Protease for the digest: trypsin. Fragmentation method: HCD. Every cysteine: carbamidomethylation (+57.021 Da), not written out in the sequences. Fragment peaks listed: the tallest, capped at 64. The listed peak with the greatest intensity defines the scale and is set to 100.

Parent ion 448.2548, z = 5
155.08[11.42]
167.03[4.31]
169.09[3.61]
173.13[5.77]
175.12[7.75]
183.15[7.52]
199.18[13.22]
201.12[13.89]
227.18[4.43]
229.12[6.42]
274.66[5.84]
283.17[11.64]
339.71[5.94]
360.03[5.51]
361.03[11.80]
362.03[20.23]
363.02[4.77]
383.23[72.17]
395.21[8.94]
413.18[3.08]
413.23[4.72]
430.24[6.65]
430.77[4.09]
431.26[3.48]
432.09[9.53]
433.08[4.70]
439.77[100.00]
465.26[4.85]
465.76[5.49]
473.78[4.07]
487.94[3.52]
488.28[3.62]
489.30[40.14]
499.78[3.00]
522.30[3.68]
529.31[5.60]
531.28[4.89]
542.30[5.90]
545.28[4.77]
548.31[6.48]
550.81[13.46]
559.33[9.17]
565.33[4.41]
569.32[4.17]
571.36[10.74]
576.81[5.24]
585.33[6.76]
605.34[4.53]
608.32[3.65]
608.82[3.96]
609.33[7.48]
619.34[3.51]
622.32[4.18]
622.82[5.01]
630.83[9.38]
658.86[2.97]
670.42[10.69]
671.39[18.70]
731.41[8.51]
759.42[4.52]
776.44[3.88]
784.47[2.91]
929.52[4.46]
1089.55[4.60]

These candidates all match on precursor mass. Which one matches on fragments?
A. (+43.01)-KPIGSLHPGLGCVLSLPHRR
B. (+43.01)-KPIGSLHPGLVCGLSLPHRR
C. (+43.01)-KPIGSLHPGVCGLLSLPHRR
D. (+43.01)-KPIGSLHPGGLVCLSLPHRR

A, which is (+43.01)-KPIGSLHPGLGCVLSLPHRR. Series b and y, matched ions: 16 for A, 13 for B, 11 for C and 13 for D.

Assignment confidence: confident, 99%
Assigned peaks: 175.12: y1 +R, 565.33: y4 +PHR, 283.17: y4^2, 339.71: y5^2 +L, 383.23: y6^2 +S, 439.77: y7^2 +L, 489.30: y8^2 +V, 569.32: y9^2 +C, 731.41: y13^2, 487.94: y13^3, 619.34: y17^3, 776.44: b7, 465.76: b9^2 +PG, 522.30: b10^2 +L, 550.81: b11^2 +G, 630.83: b12^2 +C, 548.31: y4-17, 274.66: y4-17^2, 430.77: y7-18^2, 431.26: y7-17^2, 759.42: b7-17, 542.30: b11-17^2, 622.32: b12-17^2, 155.08: internal PG, 173.13: internal SL-28, 201.12: internal SL, 605.34: internal PIGSLH, 488.28: y13^3+i, 622.82: b12-17^2+i